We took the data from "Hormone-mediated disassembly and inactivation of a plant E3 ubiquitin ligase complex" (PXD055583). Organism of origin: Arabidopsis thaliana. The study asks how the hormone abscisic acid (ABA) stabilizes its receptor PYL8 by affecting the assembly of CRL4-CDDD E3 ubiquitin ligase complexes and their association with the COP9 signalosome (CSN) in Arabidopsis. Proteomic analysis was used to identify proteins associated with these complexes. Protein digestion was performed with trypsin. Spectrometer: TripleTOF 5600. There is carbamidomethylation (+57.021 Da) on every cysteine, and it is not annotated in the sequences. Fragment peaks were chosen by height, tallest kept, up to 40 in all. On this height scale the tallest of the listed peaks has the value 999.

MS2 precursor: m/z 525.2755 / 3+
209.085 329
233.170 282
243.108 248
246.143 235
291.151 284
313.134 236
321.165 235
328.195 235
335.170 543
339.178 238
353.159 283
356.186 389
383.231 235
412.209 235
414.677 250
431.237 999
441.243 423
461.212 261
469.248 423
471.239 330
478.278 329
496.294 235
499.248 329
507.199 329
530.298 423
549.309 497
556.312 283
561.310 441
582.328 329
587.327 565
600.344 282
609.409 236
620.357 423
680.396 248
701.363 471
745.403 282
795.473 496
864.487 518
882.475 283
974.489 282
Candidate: EPFLISWNGVQQR
Confidence: 90%
Not ruled out: n/a
Backbone bonds with an ion: 5 of 12
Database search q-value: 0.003
Observed mass: 1572.805 Da
Identified fragments:
- 431.237: y3
- 469.248: b4-H2O
- 530.298: y4
- 582.328: b5-H2O
- 587.327: y5
- 600.344: b5
- 701.363: y6
- 974.489: y8